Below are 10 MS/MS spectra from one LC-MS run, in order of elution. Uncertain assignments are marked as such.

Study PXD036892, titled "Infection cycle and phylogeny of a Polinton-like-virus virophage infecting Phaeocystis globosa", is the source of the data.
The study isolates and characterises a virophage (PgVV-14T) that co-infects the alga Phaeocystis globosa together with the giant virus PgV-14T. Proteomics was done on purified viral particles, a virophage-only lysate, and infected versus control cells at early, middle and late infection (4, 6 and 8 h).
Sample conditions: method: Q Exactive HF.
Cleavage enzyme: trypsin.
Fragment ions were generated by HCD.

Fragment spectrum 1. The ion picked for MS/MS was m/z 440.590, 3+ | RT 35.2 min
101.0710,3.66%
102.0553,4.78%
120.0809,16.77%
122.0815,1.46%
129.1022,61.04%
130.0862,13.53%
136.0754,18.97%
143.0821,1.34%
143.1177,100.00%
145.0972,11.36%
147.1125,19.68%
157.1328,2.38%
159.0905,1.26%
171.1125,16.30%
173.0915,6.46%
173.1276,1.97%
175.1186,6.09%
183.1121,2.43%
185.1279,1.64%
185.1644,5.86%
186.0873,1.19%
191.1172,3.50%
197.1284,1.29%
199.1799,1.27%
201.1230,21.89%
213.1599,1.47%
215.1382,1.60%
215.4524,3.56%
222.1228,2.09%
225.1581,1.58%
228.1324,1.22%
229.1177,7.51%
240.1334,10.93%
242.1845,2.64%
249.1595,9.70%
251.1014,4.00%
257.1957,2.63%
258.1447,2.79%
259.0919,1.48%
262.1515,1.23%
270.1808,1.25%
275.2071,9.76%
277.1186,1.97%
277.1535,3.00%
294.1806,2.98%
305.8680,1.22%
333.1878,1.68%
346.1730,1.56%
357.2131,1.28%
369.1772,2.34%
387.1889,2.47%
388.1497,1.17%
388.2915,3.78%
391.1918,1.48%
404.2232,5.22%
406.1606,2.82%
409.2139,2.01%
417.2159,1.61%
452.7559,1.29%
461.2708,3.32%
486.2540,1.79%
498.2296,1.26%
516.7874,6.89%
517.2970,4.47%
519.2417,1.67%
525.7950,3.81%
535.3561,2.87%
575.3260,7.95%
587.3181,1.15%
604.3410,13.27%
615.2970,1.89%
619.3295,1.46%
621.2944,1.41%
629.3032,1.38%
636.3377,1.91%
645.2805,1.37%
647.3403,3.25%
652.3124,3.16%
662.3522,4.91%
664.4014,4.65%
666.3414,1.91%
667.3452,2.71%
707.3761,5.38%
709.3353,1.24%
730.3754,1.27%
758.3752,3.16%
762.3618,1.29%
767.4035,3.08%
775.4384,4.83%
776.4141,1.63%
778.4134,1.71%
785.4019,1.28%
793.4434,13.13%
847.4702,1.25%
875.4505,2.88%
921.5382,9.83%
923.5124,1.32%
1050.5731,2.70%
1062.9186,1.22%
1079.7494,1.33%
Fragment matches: no ion series assigned
Possible identities: no confident match

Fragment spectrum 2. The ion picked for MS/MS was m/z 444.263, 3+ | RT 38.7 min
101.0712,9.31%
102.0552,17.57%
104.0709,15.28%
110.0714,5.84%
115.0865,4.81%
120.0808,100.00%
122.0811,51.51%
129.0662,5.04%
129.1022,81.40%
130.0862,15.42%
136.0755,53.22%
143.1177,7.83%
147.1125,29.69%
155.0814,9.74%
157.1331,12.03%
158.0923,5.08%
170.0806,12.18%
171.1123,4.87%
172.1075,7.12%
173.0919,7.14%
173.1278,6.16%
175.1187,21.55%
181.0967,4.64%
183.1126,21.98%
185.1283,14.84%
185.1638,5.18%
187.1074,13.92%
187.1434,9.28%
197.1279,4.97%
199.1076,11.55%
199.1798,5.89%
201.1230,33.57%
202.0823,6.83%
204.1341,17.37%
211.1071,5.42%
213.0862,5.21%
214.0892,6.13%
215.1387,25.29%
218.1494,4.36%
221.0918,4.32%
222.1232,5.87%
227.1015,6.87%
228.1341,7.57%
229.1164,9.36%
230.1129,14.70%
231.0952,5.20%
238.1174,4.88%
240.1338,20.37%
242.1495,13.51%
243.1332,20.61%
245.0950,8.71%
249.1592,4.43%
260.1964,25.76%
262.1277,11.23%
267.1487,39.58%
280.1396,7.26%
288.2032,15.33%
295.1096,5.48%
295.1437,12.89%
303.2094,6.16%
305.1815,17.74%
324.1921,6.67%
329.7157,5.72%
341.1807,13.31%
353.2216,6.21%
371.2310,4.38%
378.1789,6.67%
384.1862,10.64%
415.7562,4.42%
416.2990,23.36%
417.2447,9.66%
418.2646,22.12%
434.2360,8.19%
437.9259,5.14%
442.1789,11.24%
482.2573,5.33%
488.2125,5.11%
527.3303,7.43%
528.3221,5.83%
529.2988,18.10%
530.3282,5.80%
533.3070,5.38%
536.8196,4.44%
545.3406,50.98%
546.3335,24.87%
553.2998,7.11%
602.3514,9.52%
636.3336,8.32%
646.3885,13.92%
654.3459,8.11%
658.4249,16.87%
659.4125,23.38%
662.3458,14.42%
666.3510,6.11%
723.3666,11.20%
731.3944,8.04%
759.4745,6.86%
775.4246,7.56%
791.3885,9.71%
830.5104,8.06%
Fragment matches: y1 (147.11), y2 (303.21), y3 (416.30), y4 (545.34), y5 (658.42), y5²⁺ (329.72), y6 (759.47), y7 (830.51), y7²⁺ (415.76), y9²⁺ (536.82), b3 (371.23), y1-H2O (129.10), y1-NH3 (130.09), y4-H2O (527.33), y4-NH3 (528.32), b2-H2O (240.13), b3-H2O (353.22), b4-H2O (482.26), b5-H2O (553.30), b6-H2O (654.35), a1 (102.06), precursor-H2O³⁺ (437.93)
Possible identities:
#1 EKIEATIELRK isolated at M+1: confident, 99%

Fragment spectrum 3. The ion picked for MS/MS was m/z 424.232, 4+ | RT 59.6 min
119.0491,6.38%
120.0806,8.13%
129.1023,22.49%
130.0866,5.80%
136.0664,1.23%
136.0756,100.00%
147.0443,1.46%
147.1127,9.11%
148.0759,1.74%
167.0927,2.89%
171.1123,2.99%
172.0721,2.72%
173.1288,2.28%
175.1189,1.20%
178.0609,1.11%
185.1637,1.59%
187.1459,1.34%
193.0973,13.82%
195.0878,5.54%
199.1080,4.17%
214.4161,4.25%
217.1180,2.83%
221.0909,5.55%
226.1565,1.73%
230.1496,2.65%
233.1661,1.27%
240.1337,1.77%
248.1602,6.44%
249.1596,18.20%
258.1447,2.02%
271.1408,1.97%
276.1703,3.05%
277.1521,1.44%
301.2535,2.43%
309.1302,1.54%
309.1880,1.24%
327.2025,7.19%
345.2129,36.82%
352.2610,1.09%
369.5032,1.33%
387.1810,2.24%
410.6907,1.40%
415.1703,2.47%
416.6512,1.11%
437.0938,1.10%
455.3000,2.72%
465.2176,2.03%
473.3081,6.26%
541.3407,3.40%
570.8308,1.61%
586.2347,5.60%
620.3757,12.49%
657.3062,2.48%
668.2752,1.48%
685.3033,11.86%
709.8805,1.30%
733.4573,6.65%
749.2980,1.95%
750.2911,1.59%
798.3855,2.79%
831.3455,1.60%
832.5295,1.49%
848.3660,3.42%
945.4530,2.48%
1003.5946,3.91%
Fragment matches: y1 (147.11), y2 (248.16), y3 (345.21), y4 (473.31), y5 (620.38), y6 (733.46), y7 (832.53), y9 (1003.59), y10²⁺ (570.83), b2 (277.15), y1-H2O (129.10), y1-NH3 (130.09), y2-H2O (230.15), y3-H2O (327.20), y4-H2O (455.30), a2 (249.16), int(GH-CO) (167.09), int(PT-CO) (171.11), int(GN) (172.07), int(YG-CO) (193.10), int(GH) (195.09), int(PT) (199.11), int(YG) (221.09), int(KP) (226.16), int(GNV) (271.14), int(FK) (276.17), int(HGN) (309.13), int(GYGH) (415.17), imm(F) (120.08), imm(Y) (136.08)
Possible identities:
#1 LYGYGHGNVLFKPTK: confident, 99%

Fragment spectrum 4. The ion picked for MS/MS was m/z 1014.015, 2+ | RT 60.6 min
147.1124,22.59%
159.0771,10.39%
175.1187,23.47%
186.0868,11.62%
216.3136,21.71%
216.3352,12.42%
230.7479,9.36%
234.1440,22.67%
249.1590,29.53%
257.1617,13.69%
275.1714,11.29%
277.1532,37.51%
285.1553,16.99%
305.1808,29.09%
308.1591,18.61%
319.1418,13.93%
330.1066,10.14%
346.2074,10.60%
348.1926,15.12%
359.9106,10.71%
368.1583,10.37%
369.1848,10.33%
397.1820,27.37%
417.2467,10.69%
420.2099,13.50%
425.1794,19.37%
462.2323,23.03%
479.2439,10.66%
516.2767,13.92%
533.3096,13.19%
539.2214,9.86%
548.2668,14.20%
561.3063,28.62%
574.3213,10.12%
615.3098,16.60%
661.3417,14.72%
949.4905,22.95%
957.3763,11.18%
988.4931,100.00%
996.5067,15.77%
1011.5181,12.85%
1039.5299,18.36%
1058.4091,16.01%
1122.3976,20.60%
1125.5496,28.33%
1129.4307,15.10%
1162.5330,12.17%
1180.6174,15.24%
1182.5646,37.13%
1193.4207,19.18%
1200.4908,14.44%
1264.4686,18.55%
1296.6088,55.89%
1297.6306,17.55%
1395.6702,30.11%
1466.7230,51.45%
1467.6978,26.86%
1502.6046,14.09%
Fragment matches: y1 (147.11), y10 (988.49), y11 (1125.55), y12 (1182.56), y13 (1296.61), y14 (1395.67), y15 (1466.72), b2 (277.15), b3 (348.19), b4 (462.23), b5 (561.31), b10 (1039.53), b6-NH3 (615.31), a2 (249.16), a5 (533.31), int(AN) (186.09), int(ANV) (285.16)
Possible identities:
#1 YLANVAVNGHP(+15.99)AELGADATK: possible, 50%

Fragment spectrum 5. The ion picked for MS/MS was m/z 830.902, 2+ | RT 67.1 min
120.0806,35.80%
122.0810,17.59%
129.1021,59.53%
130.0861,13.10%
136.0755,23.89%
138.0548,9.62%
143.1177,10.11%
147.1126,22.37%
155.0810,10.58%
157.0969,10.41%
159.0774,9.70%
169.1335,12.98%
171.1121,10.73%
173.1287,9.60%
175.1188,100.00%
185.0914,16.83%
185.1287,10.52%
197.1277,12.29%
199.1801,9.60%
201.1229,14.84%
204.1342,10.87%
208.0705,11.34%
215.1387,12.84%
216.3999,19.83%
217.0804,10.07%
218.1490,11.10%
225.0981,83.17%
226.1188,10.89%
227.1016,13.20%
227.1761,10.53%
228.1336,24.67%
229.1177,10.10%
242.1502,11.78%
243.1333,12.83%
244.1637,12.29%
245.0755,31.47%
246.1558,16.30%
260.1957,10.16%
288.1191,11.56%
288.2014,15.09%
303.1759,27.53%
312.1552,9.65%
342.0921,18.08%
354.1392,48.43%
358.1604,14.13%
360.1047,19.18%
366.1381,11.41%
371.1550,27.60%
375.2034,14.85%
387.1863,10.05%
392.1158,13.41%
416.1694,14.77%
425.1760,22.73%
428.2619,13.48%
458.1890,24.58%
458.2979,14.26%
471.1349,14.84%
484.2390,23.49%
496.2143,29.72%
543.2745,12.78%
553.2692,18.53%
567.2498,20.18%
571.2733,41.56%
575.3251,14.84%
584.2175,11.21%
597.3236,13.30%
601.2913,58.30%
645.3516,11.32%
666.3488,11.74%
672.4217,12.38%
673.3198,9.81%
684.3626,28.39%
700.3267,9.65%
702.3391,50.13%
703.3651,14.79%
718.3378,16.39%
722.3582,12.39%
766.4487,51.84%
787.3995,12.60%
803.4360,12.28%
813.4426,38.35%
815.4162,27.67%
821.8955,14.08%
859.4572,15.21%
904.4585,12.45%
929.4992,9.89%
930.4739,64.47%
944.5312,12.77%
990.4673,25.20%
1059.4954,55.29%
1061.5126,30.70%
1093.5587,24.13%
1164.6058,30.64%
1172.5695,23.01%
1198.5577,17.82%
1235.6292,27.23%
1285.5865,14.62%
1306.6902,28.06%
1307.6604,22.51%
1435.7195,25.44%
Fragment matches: y1 (175.12), y2 (288.20), y5 (645.35), y8 (990.47), y9 (1061.51), y10 (1198.56), y11 (1285.59), b2 (228.13), b3 (375.20), precursor-NH3²⁺ (821.90), imm(F) (120.08)
Possible identities:
#1 LNFSHATEDEVELR isolated at M+1: probable, 85%

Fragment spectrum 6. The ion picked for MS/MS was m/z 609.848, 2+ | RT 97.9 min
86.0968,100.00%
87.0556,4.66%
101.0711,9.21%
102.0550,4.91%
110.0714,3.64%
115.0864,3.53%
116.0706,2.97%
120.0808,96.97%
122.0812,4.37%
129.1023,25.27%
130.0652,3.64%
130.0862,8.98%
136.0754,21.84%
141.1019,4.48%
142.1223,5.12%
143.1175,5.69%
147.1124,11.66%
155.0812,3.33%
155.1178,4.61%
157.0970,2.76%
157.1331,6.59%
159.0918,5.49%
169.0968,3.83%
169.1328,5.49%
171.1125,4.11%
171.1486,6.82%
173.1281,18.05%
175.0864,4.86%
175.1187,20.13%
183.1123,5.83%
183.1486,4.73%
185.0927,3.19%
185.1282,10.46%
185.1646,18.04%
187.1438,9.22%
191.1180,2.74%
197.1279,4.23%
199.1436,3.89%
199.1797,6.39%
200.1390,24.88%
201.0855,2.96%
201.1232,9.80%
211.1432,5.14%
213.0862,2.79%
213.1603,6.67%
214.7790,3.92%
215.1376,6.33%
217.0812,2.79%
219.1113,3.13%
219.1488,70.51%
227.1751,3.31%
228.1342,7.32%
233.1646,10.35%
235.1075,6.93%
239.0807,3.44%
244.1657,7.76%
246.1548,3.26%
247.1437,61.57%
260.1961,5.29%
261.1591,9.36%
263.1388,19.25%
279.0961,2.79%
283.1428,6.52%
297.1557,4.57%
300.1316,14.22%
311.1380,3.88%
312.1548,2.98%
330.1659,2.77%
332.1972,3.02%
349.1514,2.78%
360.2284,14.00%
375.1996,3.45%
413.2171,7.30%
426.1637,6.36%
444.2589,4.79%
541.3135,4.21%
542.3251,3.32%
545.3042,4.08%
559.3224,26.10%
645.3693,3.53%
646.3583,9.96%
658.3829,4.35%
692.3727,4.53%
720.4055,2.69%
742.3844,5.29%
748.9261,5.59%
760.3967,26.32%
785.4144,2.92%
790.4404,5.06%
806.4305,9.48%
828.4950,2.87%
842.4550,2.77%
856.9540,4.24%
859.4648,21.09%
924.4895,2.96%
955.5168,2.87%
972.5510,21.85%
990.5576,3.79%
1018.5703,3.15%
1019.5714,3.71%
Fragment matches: y1 (147.11), y2 (260.20), y4 (559.32), y5 (646.36), y6 (760.40), y7 (859.46), y8 (972.55), b2 (247.14), b3 (360.23), y1-H2O (129.10), y1-NH3 (130.09), y3-H2O (444.26), y4-H2O (541.31), y6-H2O (742.38), y8-NH3 (955.52), a2 (219.15), int(SP-CO) (157.10), int(SP) (185.09), int(LV-CO) (185.16), int(LV) (213.16), int(FL-CO) (233.16), int(FL) (261.16), int(PW(+15.99)) (300.13), int(PW(+15.99)I) (413.22), imm(L/I) (86.10), imm(N) (87.06), imm(F) (120.08), imm(W) (159.09)
Possible identities:
#1 VFLVNSPW(+15.99)IK: likely, 65%
#2 VFLVNSP(+15.99)WIK: unlikely, 10%
Localization is not certain.

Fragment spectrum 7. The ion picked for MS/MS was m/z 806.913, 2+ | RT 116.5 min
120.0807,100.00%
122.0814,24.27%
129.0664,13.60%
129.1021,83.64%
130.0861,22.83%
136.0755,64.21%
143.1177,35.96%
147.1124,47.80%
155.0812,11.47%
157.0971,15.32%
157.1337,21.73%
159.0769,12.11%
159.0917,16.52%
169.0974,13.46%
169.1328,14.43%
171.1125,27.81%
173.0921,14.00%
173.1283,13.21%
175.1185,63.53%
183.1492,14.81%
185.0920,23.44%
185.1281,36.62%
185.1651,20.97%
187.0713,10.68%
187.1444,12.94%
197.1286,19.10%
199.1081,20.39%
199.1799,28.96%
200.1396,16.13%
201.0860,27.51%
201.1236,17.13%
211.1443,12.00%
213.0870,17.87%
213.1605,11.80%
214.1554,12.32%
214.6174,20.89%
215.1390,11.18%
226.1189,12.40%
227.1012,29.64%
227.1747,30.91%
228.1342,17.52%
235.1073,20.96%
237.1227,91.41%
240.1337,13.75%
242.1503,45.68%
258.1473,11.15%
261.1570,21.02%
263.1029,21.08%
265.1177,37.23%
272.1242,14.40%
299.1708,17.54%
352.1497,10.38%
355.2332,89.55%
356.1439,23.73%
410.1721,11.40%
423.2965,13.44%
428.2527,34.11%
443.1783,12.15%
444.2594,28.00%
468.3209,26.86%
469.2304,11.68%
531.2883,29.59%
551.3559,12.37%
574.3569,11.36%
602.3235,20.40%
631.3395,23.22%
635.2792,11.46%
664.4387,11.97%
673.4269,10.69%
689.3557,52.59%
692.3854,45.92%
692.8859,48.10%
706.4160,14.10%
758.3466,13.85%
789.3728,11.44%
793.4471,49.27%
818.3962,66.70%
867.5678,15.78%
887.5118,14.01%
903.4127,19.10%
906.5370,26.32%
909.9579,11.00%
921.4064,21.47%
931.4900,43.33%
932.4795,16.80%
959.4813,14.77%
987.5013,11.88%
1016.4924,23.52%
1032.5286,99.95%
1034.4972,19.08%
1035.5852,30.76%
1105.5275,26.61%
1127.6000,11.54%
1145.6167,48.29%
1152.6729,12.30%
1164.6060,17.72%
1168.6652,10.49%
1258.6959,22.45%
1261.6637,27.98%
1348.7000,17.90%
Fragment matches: y1 (147.11), y6 (706.42), y7 (793.45), y8 (906.54), y10 (1164.61), y11 (1261.66), y11²⁺ (631.34), y12 (1348.70), b2 (265.12), b3 (352.15), y1-H2O (129.10), y1-NH3 (130.09), a2 (237.12), imm(Y) (136.08)
Possible identities:
#1 TYSPEEISAM(+31.99)ILVK: likely, 75%

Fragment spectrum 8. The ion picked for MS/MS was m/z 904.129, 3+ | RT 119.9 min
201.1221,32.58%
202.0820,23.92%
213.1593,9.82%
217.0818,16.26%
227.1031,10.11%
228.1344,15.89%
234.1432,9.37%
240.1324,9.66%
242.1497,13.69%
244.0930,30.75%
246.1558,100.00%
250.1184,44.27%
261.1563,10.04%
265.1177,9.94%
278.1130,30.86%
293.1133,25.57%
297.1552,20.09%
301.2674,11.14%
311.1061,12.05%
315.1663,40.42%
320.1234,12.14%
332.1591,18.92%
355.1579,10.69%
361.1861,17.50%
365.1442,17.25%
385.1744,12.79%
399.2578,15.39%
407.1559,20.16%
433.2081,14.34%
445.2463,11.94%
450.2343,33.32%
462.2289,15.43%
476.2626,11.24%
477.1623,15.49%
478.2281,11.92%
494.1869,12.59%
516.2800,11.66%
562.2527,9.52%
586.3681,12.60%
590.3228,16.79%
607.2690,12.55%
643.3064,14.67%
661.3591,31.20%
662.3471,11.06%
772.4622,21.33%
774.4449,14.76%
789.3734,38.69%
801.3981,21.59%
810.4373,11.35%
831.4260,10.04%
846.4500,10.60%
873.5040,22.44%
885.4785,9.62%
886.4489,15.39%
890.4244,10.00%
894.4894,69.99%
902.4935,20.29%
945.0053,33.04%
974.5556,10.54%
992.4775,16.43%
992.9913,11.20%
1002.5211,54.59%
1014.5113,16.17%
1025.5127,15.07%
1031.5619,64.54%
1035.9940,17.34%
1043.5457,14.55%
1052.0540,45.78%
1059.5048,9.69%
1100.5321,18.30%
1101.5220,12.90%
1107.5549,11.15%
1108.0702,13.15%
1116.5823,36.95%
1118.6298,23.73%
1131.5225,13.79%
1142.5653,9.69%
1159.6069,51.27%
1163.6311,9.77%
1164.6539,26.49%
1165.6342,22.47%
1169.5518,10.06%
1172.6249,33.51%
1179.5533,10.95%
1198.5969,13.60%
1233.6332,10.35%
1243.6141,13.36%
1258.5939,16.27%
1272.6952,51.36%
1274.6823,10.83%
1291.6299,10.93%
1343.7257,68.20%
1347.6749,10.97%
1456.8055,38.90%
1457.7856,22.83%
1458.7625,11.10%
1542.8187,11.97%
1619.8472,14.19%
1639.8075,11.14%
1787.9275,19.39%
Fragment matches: y2 (246.16), y3 (361.19), y4 (462.23), y5 (590.32), y6 (661.36), y7 (774.44), y8 (902.49), y9 (1031.56), y9²⁺ (516.28), y10 (1159.61), y11 (1272.70), y12 (1343.73), y13 (1456.81), y14 (1619.85), y14²⁺ (810.44), y16²⁺ (894.49), y17²⁺ (945.01), y18²⁺ (1002.52), y19²⁺ (1052.05), y20²⁺ (1116.58), b2 (201.12), b3 (315.17), b4 (478.23), b5 (607.27), y8-NH3 (885.48), y9-NH3 (1014.51), y10-NH3 (1142.57), y19-NH3²⁺ (1043.55), y20-H2O²⁺ (1107.55), y20-NH3²⁺ (1108.07), b3-H2O (297.16), a4 (450.23), int(SN) (202.08), int(DT) (217.08), int(LQ) (242.15), int(NY-CO) (250.12), int(YE-CO) (265.12), int(NY) (278.11), int(YE) (293.11), int(PAY) (332.16), int(SNY) (365.14), int(NYE) (407.16), int(TPAY) (433.21), int(PAYL) (445.25), int(SNYE) (494.19)
Possible identities:
#1 LSNYEVDTPAYLALQEQIAKTDAR isolated at M+1: confident, 99%

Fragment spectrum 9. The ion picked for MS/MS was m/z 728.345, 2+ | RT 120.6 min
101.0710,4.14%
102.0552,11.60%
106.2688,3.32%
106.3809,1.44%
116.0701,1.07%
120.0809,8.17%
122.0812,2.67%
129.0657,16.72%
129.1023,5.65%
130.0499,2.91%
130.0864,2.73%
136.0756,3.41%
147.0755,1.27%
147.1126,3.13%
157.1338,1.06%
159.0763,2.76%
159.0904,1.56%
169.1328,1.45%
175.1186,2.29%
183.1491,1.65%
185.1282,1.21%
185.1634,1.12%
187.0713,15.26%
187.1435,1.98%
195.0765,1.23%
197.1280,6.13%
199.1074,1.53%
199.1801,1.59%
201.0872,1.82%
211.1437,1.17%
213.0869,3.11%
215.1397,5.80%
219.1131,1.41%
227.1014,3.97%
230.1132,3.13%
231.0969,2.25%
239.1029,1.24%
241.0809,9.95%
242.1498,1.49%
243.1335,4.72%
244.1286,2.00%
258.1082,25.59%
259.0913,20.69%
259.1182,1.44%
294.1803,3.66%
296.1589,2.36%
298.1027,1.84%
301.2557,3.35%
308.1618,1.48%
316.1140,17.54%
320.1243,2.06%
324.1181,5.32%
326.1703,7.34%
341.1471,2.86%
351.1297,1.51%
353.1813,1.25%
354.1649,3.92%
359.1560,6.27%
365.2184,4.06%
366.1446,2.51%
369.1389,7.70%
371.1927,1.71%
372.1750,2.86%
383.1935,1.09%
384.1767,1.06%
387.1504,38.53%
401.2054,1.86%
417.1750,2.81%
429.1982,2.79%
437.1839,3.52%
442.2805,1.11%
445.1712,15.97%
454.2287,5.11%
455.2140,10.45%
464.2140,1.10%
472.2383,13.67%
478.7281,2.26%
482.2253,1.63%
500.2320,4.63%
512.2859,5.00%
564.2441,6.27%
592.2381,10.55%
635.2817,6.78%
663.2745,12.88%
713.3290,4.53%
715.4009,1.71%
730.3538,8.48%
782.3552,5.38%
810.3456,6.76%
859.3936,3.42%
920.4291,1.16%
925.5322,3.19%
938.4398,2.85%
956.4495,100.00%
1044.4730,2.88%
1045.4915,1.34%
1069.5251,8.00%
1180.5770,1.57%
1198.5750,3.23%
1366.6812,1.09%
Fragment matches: y1 (147.11), y2 (294.18), y3 (365.22), y4 (512.29), y5 (730.35), y6 (859.39), y7 (956.45), y7²⁺ (478.73), y8 (1069.53), y9 (1198.58), b2 (129.07), b3 (258.11), b4 (387.15), b5 (500.23), y1-H2O (129.10), y1-NH3 (130.09), y5-NH3 (713.33), y7-H2O (938.44), b4-H2O (369.14), b5-H2O (482.23), a2 (101.07), a3 (230.11), a4 (359.16), a5 (472.24), int(GE-CO) (159.08), int(IP-CO) (183.15), int(GE) (187.07), int(PE-CO) (199.11), int(IP) (211.14), int(EI-CO) (215.14), int(FA) (219.11), int(PE) (227.10), int(EE-CO) (231.10), int(EE-H2O) (241.08), int(EI) (243.13), int(EE) (259.09), int(GEE-H2O) (298.10), int(GEE) (316.11), int(EEI-H2O) (354.16), int(W(+31.99)F) (366.14), int(EEI) (372.18), int(GEEI) (429.20), int(W(+31.99)FA) (437.18), int(PEW(+31.99)) (445.17), int(PEW(+31.99)F) (592.24), int(PEW(+31.99)FA) (663.27), int(PEW(+31.99)FAF) (810.35), imm(E) (102.06), imm(F) (120.08), imm(W) (159.09)
Possible identities:
#1 AGEEIPEW(+31.99)FAFK: probable, 90%

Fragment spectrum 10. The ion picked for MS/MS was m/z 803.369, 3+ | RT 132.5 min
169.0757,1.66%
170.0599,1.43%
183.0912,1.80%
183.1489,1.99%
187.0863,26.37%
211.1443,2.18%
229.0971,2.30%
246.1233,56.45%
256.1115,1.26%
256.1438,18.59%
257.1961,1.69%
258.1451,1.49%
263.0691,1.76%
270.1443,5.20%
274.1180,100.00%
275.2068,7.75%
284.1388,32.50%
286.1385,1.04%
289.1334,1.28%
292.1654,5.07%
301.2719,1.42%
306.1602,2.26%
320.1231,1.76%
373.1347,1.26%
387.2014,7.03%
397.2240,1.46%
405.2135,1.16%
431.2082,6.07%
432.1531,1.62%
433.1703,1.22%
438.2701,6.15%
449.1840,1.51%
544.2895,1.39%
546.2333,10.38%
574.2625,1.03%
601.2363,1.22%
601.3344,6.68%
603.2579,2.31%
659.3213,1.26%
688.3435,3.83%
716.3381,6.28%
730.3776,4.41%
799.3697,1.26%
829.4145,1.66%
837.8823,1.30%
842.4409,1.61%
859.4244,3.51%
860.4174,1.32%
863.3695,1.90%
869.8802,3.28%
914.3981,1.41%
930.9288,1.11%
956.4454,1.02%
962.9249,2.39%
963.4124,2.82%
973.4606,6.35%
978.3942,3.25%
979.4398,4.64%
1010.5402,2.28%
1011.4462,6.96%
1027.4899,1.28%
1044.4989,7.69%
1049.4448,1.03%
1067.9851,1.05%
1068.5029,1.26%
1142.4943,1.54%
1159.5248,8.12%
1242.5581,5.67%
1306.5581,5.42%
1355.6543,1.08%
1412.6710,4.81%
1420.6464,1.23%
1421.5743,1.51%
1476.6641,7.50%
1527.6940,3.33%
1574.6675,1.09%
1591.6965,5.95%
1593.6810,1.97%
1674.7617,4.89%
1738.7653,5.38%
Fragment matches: y2 (275.21), y10 (1306.56), y12 (1476.66), y13 (1591.70), y14 (1738.77), y14²⁺ (869.88), y15²⁺ (962.92), y16²⁺ (1011.45), y17²⁺ (1067.99), b2 (274.12), b3 (387.20), y2-H2O (257.20), y13-NH3 (1574.67), b2-H2O (256.11), a2 (246.12), int(LP-CO) (183.15), int(LP) (211.14), int(PW-CO) (256.14), int(PW) (284.14), int(DGL) (286.14), int(FDG) (320.12), int(NEE) (373.13), int(WLP) (397.22), int(PWF) (431.21), int(WFD) (449.18), int(LPWF) (544.29), int(PWFD) (546.23), int(PWFDG) (603.26), int(PWFDGL) (716.34)
Possible identities:
#1 SWLPWFDGLM(+31.99)DANEEYFKK: unlikely, 35%